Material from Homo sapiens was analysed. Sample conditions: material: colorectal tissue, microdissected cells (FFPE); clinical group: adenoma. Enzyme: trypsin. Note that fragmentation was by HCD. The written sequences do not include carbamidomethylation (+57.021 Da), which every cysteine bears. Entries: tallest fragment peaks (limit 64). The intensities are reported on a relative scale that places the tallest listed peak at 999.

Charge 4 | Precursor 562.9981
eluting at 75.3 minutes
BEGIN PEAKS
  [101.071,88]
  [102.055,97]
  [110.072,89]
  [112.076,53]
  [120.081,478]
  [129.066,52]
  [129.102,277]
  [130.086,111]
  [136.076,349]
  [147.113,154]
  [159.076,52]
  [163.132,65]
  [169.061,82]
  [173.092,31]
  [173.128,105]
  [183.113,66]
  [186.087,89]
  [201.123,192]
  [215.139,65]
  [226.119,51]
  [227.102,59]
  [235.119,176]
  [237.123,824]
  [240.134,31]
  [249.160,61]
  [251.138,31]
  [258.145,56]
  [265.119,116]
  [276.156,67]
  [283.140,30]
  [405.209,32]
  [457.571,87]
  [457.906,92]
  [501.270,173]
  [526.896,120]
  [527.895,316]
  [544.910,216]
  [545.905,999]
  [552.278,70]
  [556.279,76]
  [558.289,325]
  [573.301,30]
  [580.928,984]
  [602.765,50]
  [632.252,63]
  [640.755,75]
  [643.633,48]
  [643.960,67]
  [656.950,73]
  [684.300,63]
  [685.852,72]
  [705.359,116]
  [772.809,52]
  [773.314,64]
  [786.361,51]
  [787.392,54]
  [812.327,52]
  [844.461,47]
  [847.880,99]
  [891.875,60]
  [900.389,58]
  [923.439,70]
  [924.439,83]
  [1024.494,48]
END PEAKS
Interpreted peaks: y1 +K at 147.11, y2 +E at 276.16, y4 +PQ at 501.27, y4(2+) at 251.14, y5 +G at 558.29, y6 +F at 705.36, y16(2+) at 900.39, b2 +TY at 265.12, b14(2+) at 772.81, y1-H2O at 129.10, y1-NH3 at 130.09, y2-H2O at 258.15, y16-NH3(2+) at 891.88, a2 at 237.12, GPQ internal at 283.14, imm. Q at 101.07, imm. E at 102.06, imm. H at 110.07, imm. F at 120.08, imm. Y at 136.08, b14(2+) M+1 at 773.31
Leading candidate: TYGQN(deam)GHTHFGNDNFGPQEK
Match confidence: 65%
Other contenders: TYGQNGHTHFGN(deam)DNFGPQEK 10%; TYGQNGHTHFGNDN(deam)FGPQEK 10%
Protein: Metal cation symporter ZIP8 (SLC39A8, Q9C0K1); Location: 222-241